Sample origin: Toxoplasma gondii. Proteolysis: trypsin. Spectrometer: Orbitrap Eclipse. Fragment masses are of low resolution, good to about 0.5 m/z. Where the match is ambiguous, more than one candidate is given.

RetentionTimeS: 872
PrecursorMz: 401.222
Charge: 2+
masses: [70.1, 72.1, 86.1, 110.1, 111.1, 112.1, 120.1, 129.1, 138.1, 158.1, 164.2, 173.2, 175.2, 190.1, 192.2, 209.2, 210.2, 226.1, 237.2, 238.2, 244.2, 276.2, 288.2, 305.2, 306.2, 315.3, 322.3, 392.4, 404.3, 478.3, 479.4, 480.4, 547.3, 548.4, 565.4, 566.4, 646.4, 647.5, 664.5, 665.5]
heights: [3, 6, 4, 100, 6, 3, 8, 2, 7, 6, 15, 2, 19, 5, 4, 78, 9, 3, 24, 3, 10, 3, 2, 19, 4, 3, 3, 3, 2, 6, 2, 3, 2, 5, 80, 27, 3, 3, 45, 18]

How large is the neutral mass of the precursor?
It comes to 800.429 Da, via (m/z − 1.00728) × 2.

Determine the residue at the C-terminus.
Arginine [R].

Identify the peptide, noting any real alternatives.
1. HVSGVFR, 0.99

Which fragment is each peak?
  72.1 immonium V
  120.1 immonium F
  158.1 y1-NH3
  175.2 y1
  209.2 a2
  237.2 b2
  305.2 y2-NH3
  322.3 y2
  392.4 precursor-H2O^2+
  404.3 y3-NH3
  478.3 y4
  479.4 y4 isotope
  480.4 b5
  547.3 y5-H2O
  548.4 y5-NH3
  565.4 y5
  566.4 y5 isotope
  646.4 y6-H2O
  664.5 y6
  665.5 y6 isotope

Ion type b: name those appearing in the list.
b2 and b5.

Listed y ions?
y1, y2, y4, y5 and y6.

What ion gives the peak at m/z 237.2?
It is b2 at m/z 237.2: the first 2 residues (HV), charge 1+.